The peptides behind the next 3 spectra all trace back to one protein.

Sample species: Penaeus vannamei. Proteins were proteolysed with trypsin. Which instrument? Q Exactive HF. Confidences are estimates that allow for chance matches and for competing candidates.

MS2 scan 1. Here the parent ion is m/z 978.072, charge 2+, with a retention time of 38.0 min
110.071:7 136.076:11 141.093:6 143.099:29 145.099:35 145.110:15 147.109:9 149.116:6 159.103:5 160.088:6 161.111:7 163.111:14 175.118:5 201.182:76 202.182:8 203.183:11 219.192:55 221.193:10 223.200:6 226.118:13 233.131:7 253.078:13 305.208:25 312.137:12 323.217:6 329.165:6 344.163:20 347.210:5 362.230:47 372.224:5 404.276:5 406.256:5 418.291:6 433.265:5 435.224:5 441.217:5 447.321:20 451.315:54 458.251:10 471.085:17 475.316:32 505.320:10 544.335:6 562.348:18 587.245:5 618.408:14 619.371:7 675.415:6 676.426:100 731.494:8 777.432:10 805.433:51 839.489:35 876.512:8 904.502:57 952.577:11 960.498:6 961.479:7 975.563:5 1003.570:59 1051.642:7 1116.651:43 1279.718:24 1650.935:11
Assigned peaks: y_1 +K(itraq8) = 451.315, y_3 +PQ = 676.426, y_4 +Y = 839.489, y_5 +I = 952.577, y_6 +V = 1051.642, b_1 +(itraq8)-G = 362.230, b_2 +L = 475.316, b_3 +S = 562.348, b_4 +G = 619.371, b_6 +GE = 805.433, b_7 +V = 904.502, b_8 +V = 1003.570, b_9 +I = 1116.651, b_10 +Y = 1279.718, b_3-H2O = 544.335, a_2 = 447.321, a_7 = 876.512, int. PQ = 226.118, imm(Y) = 136.076
Best match: (itraq8)-GLSGGEVVIYPQK(itraq8)
Est. probability: 99%
Also possible: none

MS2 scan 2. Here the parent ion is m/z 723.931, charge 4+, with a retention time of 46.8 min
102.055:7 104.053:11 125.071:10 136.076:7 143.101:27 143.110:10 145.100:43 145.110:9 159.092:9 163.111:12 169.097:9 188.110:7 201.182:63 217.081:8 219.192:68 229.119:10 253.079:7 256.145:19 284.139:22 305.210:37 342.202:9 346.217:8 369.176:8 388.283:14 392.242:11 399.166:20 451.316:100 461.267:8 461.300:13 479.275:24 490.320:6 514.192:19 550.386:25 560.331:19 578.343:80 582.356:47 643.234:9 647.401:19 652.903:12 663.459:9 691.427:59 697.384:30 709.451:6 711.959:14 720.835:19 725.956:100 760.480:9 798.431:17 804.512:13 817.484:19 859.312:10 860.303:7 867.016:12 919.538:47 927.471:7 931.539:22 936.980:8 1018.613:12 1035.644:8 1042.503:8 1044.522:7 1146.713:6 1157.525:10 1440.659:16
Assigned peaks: y_1 +K(itraq8) = 451.316, y_2 +V = 550.386, y_3 +I = 663.459, b_3²⁺ +(itraq8)-LEK(itraq8) = 490.320, b_6²⁺ +PID = 652.903, b_7²⁺ +I = 709.451, b_9²⁺ +SE = 817.484, b_10²⁺ +V = 867.016, b_11²⁺ +E = 931.539, imm(E) = 102.055, cleaved tag = 305.210
Best match: (itraq8)-LEK(itraq8)PIDISEVEPAAEIVK(itraq8)
Est. probability: 99%
Also possible: none
Another precursor seems to contribute: (itraq8)-SSVLLDVK(itraq8)PWDDETDMK(itraq8), 4+, precursor 723.40. Ions: b_2 = 479.275, b_3 = 578.343, y_2 = 582.356, b_4 = 691.427, y_3 = 697.384, y_4 = 798.431, b_5 = 804.512, b_6 = 919.538, y_5 = 927.471, y_6 = 1042.503, y_7 = 1157.525, y_9 = 1440.659

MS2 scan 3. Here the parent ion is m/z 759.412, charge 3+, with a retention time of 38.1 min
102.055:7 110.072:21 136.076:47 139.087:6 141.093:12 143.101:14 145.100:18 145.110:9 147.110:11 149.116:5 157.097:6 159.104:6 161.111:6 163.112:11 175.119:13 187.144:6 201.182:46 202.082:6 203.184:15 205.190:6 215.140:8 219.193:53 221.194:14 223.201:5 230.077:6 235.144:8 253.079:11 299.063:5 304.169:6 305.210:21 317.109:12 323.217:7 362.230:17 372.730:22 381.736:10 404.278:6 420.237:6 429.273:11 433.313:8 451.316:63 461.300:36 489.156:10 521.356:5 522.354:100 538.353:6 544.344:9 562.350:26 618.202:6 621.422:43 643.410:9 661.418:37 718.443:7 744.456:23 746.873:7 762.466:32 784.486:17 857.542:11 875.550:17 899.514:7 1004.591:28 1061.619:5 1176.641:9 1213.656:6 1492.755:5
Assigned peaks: y_1 +K(itraq8) = 451.316, y_2 +A = 522.354, y_3 +V = 621.422, y_4 +Y = 784.486, y_5 +D = 899.514, b_1 +(itraq8)-G = 362.230, b_2 +V = 461.300, b_3 +T = 562.350, b_4 +V = 661.418, b_5 +T = 762.466, b_6 +L = 875.550, b_7 +E = 1004.591, b_8 +G = 1061.619, b_9 +D = 1176.641, b_12 +SND = 1492.755, b_3-H2O = 544.344, b_4-H2O = 643.410, b_5-H2O = 744.456, b_6-H2O = 857.542, int. TL-CO = 187.144, int. SN = 202.082, int. TL = 215.140, int. ND = 230.077, int. DSN = 317.109, imm(E) = 102.055, imm(Y) = 136.076, cleaved tag = 305.210
Best match: (itraq8)-GVTVTLEGDSNDYVAK(itraq8)
Est. probability: 99%
Also possible: none

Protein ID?
glutamate synthase (NADH) (C7M84_023714, A0A423U330).